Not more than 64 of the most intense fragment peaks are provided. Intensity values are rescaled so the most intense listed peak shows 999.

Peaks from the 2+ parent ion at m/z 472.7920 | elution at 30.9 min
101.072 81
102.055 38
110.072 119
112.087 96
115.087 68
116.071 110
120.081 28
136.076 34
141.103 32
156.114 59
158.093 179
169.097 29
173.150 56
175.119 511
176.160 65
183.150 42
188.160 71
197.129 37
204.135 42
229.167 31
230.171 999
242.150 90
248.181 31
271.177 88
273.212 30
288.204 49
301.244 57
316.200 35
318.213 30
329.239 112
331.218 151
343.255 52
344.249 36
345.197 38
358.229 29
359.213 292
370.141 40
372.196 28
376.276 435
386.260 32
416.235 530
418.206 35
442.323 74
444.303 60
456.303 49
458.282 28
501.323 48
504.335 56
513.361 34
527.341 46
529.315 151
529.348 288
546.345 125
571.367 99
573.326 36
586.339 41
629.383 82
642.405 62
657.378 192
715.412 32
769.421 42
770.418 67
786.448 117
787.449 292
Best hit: (tmt)-ADLAGLR
Estimated probability: 70%
Next best: (tmt)-ADIAGLR 10%
Leucine and isoleucine cannot be told apart here.
Precursor neutral mass: 943.569 Da
Fragment ions, taking the likeliest candidate: {"whole tag": 230.17, "b2": 416.24, "y1": 175.12, "y5": 529.35, "b5": 657.38, "y1-NH3": 158.09, "b3": 529.32, "immonium R-NH3": 112.09, "int(LAG)": 242.15, "y2-NH3": 271.18, "a5": 629.38, "y2": 288.20, "a3": 501.32, "a1": 273.21}

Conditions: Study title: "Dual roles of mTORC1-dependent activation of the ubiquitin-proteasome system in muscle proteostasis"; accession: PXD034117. Sample origin: Mus musculus. Recorded for this sample: material: skeletal muscle. Digestion: trypsin. Recorded on Q Exactive HF.